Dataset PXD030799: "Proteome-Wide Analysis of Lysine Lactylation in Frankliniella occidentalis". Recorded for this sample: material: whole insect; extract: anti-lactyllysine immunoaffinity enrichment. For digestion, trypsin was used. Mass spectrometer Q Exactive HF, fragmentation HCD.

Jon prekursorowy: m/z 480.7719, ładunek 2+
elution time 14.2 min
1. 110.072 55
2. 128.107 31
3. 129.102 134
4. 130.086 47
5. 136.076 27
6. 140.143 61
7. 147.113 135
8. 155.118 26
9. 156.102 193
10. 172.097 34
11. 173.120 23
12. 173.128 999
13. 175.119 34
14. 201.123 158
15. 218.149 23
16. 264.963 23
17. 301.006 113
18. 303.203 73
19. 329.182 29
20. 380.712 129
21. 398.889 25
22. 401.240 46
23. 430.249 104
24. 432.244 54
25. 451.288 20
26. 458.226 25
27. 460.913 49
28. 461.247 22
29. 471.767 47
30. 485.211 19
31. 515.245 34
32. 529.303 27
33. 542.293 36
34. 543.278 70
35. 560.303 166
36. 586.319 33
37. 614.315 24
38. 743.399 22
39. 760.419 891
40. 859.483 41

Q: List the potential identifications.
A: TVK(+72.02)QEGVK
Assignment confidence: good
Runners-up: none

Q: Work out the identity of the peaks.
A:
- 147.113: y(1)+
- 303.203: y(3)+
- 432.244: y(4)+
- 560.303: y(5)+
- 760.419: y(6)+
- 380.712: y(6)++
- 859.483: y(7)+
- 430.249: y(7)++
- 201.123: b(2)+
- 401.240: b(3)+
- 529.303: b(4)+
- 129.102: y(1)-H2O+
- 130.086: y(1)-NH3+
- 542.293: y(5)-H2O+
- 543.278: y(5)-NH3+
- 743.399: y(6)-NH3+
- 173.128: a(2)+
- 471.767: precursor-H2O++
- 329.182: internal-K(+72.02)Q
- 458.226: internal-K(+72.02)QE
- 515.245: internal-K(+72.02)QEG

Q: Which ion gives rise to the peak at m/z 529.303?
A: Ion: b(4)+. m/z: 529.303. Corresponds to the first 4 residues (TVKQ), charge 1+.

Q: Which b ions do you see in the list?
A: b2, b3 and b4.